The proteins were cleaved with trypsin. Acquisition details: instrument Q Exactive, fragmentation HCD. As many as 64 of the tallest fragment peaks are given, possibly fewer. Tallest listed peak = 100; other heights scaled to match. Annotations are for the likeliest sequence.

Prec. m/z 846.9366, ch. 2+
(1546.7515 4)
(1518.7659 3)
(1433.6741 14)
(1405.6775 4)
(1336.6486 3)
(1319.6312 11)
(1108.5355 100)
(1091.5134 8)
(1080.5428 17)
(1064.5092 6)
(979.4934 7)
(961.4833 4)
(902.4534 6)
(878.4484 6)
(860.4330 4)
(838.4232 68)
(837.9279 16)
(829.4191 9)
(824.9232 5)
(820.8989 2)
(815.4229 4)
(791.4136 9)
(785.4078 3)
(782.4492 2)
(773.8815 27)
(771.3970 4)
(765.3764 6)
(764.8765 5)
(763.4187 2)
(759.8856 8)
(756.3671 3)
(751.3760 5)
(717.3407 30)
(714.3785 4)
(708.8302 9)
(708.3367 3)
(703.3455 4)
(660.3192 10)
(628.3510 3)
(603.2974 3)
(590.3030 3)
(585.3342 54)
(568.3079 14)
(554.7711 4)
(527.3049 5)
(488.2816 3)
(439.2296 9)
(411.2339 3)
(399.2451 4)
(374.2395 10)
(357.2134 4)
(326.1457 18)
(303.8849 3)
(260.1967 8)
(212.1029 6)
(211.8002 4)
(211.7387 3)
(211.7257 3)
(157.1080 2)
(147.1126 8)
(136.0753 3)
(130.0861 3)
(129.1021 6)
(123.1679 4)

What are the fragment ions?
147.1126 = y1 +K, 260.1967 = y2 +L, 374.2395 = y3 +N, 488.2816 = y4 +N, 585.3342 = y5 +P, 714.3785 = y6 +E, 815.4229 = y7 +T, 902.4534 = y8 +S, 399.2451 = b3 +RNK, 527.3049 = b4 +Q, 628.3510 = b5 +T, 791.4136 = b6 +Y, 878.4484 = b7 +S, 979.4934 = b8 +T, 1108.5355 = b9 +E, 554.7711 = b9^2, 603.2974 = b10^2 +P, 1319.6312 = b11 +N, 660.3192 = b11^2, 1433.6741 = b12 +N, 717.3407 = b12^2, 1546.7515 = b13 +L, 773.8815 = b13^2, 129.1021 = y1-18, 130.0861 = y1-17, 357.2134 = y3-17, 568.3079 = y5-17, 703.3455 = y12-17^2, 759.8856 = y13-18^2, 860.4330 = b7-18, 961.4833 = b8-18, 1091.5134 = b9-17, 708.3367 = b12-18^2, 708.8302 = b12-17^2, 764.8765 = b13-18^2, 765.3764 = b13-17^2, 763.4187 = a6, 1080.5428 = a9, 1405.6775 = a12, 1518.7659 = a13, 837.9279 = precursor-18^2, 838.4232 = precursor-17^2, 212.1029 = internal PN, 326.1457 = internal PNN, 439.2296 = internal PNNL, 136.0753 = imm Y

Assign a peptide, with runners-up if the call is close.
RNKQTYSTEPNNLK, near certain, 99%

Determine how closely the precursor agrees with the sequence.
The calculated m/z equals 846.9368; accordingly, the error equals -0.3 ppm.

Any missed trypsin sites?
The count is 2, after R1 and K3.

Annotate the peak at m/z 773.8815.
m/z 773.8815 is labelled b13^2, which refers to the first 13 residues (RNKQTYSTEPNNL), charge 2+.

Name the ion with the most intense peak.
The ion at m/z 1108.5355 is b9, corresponding to the first 9 residues (RNKQTYSTE), charge 1+.